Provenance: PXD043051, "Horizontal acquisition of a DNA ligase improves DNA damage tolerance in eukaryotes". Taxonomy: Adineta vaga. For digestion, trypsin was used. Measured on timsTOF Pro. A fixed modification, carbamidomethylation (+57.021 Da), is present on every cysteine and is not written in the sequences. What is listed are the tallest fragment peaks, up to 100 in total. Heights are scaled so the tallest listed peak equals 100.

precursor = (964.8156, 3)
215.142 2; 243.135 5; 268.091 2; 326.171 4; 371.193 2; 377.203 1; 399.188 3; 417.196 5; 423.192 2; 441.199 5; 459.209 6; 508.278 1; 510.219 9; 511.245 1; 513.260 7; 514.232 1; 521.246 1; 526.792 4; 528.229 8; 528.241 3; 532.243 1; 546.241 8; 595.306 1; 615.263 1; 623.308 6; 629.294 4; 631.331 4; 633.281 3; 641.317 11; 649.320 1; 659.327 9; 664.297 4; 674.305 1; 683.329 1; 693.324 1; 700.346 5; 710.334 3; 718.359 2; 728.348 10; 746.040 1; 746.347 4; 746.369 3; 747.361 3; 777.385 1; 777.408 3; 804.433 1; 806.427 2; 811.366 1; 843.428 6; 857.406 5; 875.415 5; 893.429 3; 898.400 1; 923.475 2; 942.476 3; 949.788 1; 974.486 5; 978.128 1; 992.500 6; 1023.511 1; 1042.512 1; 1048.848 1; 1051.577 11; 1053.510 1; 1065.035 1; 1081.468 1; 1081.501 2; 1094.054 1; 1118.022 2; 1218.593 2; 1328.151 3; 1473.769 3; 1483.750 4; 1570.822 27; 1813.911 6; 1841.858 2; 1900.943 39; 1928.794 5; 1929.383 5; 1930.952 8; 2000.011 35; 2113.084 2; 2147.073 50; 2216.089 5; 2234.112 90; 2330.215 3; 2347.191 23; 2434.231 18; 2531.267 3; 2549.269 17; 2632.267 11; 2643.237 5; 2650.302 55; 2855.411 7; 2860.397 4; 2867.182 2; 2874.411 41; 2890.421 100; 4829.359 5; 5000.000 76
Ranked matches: {"EITDSLSFVSQDPHGLDPVLLDHETK": "99%"}
Modified residues: none | Elemental formula: C127H198N32O45 | Monoisotopic mass: 2891.4189 Da | Share of listed intensity explained: 57% | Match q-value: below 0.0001 | Precursor neutral mass: 2891.425 Da
Peak assignments: y3 at 377.203, y5 at 629.294, y9 at 1051.577, y13 at 1473.769, y14 at 1570.822, y15 2+ at 843.428, y16 at 1813.911, y17 at 1900.943, y18 at 2000.011, y19 at 2147.073, y20 at 2234.112, y21 at 2347.191, y22 at 2434.231, y23 at 2549.269, y24 at 2650.302, b2 at 243.135, b4 at 459.209, b5 at 546.241, b6 at 659.327, b8 at 893.429, b9 at 992.500, b17 at 1841.858, y14-NH3 2+ at 777.408, y19-H2O 2+ at 1065.035, y20-H2O at 2216.089, y23-H2O at 2531.267, y24-H2O at 2632.267, b3-H2O at 326.171, b4-H2O at 441.199, b5-H2O at 528.229, b6-H2O at 641.317, b7-H2O at 728.348, b8-H2O at 875.415, b9-H2O at 974.486, a2 at 215.142, a6 at 631.331, int ITDS at 417.196